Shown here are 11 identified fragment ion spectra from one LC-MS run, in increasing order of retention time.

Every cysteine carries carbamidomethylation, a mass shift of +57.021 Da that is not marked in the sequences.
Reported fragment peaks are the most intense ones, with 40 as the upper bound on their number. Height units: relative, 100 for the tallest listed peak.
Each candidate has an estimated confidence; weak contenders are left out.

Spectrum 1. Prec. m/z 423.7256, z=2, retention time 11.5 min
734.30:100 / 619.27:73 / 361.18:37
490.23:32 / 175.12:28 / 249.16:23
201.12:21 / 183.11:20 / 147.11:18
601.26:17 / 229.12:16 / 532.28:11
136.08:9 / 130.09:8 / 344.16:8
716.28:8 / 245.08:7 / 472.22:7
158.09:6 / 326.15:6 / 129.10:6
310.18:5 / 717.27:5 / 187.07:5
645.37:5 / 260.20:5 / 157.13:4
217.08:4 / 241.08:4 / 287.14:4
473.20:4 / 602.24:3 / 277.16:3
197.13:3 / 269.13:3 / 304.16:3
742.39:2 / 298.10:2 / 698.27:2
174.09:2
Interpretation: NSLSQAAR
ID confidence: fairly high, 90%
Bond coverage: 3 of 7 | Order not shown by the fragments: N1-S2, S4-A7
Fragment matches:
158.09 y1-NH3
174.09 a2
175.12 y1
532.28 y5
645.37 y6
Likely also present: LDEEGER, charge 2, m/z 424.19; its peaks: b2 229.12, y2 304.16, y3 361.18, y4 490.23, y5 619.27, y6 734.30

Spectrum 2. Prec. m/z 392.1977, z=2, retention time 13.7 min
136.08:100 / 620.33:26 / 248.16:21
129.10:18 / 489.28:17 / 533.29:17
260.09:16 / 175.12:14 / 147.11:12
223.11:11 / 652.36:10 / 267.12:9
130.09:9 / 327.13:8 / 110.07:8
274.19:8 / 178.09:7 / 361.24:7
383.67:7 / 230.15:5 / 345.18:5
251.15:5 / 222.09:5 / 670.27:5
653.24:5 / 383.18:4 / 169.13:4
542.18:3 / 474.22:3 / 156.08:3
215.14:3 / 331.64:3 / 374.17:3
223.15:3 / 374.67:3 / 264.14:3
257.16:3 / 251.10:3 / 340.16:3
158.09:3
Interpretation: YSGDITK
ID confidence: high, 99%
Bond coverage: 5 of 6 | Order not shown by the fragments: G3-D4
Fragment matches:
129.10 y1-H2O
130.09 y1-NH3
136.08 immonium Y
147.11 y1
215.14 int(IT)
223.11 a2
230.15 y2-H2O
248.16 y2
251.10 b2
260.09 int(SGD)
361.24 y3
533.29 y5
620.33 y6

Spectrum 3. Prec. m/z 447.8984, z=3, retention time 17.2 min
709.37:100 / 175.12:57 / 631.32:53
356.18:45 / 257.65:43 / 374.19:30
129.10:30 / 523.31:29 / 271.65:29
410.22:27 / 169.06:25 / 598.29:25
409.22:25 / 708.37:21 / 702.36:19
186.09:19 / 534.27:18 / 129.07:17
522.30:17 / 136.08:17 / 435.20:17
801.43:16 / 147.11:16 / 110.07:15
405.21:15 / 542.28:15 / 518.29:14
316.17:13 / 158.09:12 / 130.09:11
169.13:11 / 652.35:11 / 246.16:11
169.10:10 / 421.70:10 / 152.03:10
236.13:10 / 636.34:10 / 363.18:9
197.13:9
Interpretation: ASRPEGPELTER
ID confidence: fairly high, 90%
Bond coverage: 5 of 11 | Order not shown by the fragments: A1-R3, P4-G6, P7-E8, T10-E11
Fragment matches:
158.09 b3 2+
175.12 y1
405.21 y3
518.29 y4
598.29 b6
Likely also present: HVHPAVAPVMER, charge 3, m/z 448.24; its peaks: b3 374.19, y3 435.20, y4 534.27, b5 542.28, y5 631.32, y6 702.36, y7 801.43

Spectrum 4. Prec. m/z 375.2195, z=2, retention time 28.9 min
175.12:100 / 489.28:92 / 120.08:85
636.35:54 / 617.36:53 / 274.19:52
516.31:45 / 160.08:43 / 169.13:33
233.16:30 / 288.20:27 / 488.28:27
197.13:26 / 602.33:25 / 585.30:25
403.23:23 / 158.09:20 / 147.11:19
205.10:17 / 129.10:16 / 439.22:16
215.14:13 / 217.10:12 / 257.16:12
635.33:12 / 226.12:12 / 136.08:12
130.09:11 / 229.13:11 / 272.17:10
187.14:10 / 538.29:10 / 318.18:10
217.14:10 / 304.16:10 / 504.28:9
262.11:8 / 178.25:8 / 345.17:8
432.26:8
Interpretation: LFGSVAR
ID confidence: high, 99%
Bond coverage: 5 of 6 | Order not shown by the fragments: S4-V5
Fragment matches:
120.08 immonium F
158.09 y1-NH3
175.12 y1
229.13 y2-NH3
233.16 a2
318.18 b3
432.26 y4
489.28 y5
504.28 b5
636.35 y6

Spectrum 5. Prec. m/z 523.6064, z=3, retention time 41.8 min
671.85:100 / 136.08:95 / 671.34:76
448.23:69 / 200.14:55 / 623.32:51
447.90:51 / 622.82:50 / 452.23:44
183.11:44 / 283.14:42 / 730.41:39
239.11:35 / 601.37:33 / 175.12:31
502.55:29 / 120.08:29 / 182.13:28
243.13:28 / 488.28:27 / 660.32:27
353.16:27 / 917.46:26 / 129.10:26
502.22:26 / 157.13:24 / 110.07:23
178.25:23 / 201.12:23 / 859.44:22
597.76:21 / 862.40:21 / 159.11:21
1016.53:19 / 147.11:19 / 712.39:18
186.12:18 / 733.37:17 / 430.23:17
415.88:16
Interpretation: QVPPMVSAVHYQGR
ID confidence: fairly high, 90%
Bond coverage: 6 of 13 | Order not shown by the fragments: Q1-V2, P4-M5, S7-V9, H10-G13
Fragment matches:
110.07 immonium H
136.08 immonium Y
175.12 y1
200.14 a2
447.90 y12 3+
448.23 y12 3+ isotope
622.82 y11 2+
623.32 y11 2+ isotope
660.32 y5
671.34 y12 2+
671.85 y12 2+ isotope
917.46 y8
1016.53 y9

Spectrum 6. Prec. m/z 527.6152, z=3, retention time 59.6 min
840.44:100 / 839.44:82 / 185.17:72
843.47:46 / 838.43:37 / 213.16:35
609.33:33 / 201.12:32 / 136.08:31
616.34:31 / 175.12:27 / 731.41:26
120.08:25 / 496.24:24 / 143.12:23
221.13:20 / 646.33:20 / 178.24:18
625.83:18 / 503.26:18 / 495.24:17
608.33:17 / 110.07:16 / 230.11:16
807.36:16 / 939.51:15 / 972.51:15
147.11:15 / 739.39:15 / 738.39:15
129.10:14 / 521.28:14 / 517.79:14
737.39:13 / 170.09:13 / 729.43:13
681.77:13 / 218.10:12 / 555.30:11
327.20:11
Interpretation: NMILHSGPPITWSK
ID confidence: fairly high, 90%
Bond coverage: 5 of 13 | Order not shown by the fragments: N1-L4, S6-P8, P9-I10, T11-S13
Fragment matches:
110.07 immonium H
129.10 y1-H2O
147.11 y1
218.10 a2
503.26 y4-H2O
521.28 y4
555.30 y10 2+
609.33 b5
616.34 y5-H2O
731.41 y6
972.51 y9

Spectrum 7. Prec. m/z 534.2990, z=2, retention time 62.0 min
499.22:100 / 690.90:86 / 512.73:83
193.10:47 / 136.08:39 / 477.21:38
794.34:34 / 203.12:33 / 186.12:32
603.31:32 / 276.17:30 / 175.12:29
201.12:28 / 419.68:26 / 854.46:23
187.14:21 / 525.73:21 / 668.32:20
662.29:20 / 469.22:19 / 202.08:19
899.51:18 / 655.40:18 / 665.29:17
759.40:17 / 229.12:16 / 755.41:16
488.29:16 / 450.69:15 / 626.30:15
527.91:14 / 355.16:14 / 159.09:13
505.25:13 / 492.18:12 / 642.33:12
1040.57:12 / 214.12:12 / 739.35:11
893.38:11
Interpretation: NVVLYAGFGK
ID confidence: fairly high, 90%
Bond coverage: 3 of 9 | Order not shown by the fragments: N1-V2, Y5-K10
Fragment matches:
136.08 immonium Y
186.12 a2
214.12 b2
642.33 y6
755.41 y7
Likely also present: GYALRPALGVDELAR, charge 3, m/z 534.30; its peaks: y1 175.12, y5 603.31, y7 759.40, b9 899.51, y10 1040.57

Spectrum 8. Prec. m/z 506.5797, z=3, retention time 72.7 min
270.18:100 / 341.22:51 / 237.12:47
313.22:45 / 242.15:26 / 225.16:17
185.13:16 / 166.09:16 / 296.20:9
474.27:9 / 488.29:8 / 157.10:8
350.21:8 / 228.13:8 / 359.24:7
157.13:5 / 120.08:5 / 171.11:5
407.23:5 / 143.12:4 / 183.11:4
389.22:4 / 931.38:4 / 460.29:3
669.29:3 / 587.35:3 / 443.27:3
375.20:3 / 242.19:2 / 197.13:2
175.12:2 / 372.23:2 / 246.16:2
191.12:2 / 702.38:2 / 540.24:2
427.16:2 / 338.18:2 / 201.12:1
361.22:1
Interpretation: SDSHLEFDLDLAR
ID confidence: fairly high, 90%
Bond coverage: 9 of 12 | Order not shown by the fragments: S1-H4
Fragment matches:
120.08 immonium F
175.12 y1
246.16 y2
359.24 y3
427.16 b4
474.27 y4
540.24 b5
587.35 y5
669.29 b6
702.38 y6
931.38 b8

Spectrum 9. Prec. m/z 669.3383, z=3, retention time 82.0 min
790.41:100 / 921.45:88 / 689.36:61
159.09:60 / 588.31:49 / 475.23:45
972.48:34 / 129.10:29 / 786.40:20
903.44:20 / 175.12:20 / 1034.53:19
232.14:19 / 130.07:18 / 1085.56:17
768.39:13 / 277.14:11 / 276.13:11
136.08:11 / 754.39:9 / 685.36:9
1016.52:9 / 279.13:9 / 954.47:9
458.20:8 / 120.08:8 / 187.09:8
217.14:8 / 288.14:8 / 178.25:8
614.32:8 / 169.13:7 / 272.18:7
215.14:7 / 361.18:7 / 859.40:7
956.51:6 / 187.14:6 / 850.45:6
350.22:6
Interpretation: LKGEGEATWLMTTINEGR
ID confidence: high, 98%
Bond coverage: 12 of 17 | Order not shown by the fragments: L1-E6
Fragment matches:
159.09 immonium W
175.12 y1
187.14 int(TI-CO)
215.14 int(TI)
232.14 y2
288.14 int(TW)
361.18 y3
458.20 y4-NH3
475.23 y4
588.31 y5
614.32 b6
685.36 b7
689.36 y6
768.39 b8-H2O
786.40 b8
790.41 y7
903.44 y8-H2O
921.45 y8
954.47 b9-H2O
972.48 b9
1016.52 y9-H2O
1034.53 y9
1085.56 b10

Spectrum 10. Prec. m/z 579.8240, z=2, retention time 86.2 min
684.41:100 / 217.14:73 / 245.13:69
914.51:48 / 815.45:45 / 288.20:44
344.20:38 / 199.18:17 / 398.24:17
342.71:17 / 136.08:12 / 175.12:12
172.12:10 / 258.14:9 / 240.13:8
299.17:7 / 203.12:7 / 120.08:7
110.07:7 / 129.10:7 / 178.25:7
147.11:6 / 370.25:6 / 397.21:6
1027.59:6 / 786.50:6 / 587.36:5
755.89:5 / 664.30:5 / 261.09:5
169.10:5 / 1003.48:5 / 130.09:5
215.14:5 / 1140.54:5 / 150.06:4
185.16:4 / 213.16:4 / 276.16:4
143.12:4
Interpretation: MLVMPAIDLR
ID confidence: high, 99%
Bond coverage: 7 of 9 | Order not shown by the fragments: A6-D8
Fragment matches:
169.10 int(PA)
175.12 y1
185.16 int(LV-CO)
213.16 int(LV)
217.14 a2
245.13 b2
288.20 y2
342.71 y6 2+
344.20 b3
397.21 int(PAID)
587.36 y5
684.41 y6
815.45 y7
914.51 y8
1027.59 y9

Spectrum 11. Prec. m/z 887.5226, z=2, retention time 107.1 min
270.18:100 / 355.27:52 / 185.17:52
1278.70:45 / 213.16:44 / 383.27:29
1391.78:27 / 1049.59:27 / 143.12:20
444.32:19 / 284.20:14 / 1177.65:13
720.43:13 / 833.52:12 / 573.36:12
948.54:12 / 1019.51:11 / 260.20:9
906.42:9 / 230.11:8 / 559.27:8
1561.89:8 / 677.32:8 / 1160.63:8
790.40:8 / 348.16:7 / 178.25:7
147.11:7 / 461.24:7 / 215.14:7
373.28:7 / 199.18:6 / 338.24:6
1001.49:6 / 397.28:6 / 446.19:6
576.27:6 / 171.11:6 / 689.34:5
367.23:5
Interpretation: LVGIITQTDLFEALIK
ID confidence: high, 99%
Bond coverage: 14 of 15 | Order not shown by the fragments: L1-V2
Fragment matches:
143.12 int(GI-CO)
147.11 y1
171.11 int(GI)
185.17 a2
213.16 b2
215.14 int(IT)
230.11 int(TQ)
260.20 y2
270.18 b3
284.20 int(GII)
348.16 int(FEA)
355.27 y3-H2O
373.28 y3
383.27 b4
444.32 y4
446.19 int(TQTD)
461.24 int(LFEA)
573.36 y5
720.43 y6
833.52 y7
948.54 y8
1049.59 y9
1160.63 y10-NH3
1177.65 y10
1278.70 y11
1391.78 y12
1561.89 y14

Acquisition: Organism of origin: Moorella thermoacetica ATCC 39073. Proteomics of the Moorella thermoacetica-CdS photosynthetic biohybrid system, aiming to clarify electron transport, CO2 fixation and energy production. The sample: strain: ATCC 39073. Enzyme: trypsin. Tandem mass spectra were obtained on Orbitrap Fusion Lumos by means of HCD fragmentation.